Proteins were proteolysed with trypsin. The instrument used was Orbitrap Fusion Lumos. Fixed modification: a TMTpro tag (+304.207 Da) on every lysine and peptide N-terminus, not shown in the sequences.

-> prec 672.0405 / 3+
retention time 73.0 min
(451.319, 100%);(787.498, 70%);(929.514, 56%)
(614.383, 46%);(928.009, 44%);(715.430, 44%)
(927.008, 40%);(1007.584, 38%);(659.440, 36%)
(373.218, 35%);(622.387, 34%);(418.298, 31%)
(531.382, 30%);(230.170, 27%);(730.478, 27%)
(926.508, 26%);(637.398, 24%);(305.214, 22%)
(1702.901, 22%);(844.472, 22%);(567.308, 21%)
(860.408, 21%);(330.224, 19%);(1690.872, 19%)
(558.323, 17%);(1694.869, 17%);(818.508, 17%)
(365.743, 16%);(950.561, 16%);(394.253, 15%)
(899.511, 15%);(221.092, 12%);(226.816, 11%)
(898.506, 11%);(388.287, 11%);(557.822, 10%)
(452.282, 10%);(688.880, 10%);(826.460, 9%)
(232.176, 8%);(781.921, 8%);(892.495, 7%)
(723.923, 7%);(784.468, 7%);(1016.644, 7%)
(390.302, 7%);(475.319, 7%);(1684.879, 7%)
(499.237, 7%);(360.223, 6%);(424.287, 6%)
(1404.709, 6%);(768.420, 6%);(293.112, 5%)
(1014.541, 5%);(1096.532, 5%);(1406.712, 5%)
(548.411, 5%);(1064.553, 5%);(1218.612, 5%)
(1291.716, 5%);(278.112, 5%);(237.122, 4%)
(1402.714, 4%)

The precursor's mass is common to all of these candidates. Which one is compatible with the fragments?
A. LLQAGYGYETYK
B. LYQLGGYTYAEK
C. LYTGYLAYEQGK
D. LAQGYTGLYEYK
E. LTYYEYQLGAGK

Result: A, LLQAGYGYETYK.

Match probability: 0.99
Assignments: 278.112 is int. GYG | 305.214 is intact tag | 390.302 is a1 | 418.298 is b1 | 451.319 is y1 | 531.382 is b2 | 614.383 is y2 | 659.440 is b3 | 715.430 is y3 | 730.478 is b4 | 787.498 is b5 | 826.460 is y4-18 | 844.472 is y4 | 950.561 is b6 | 1007.584 is b7 | 1064.553 is y6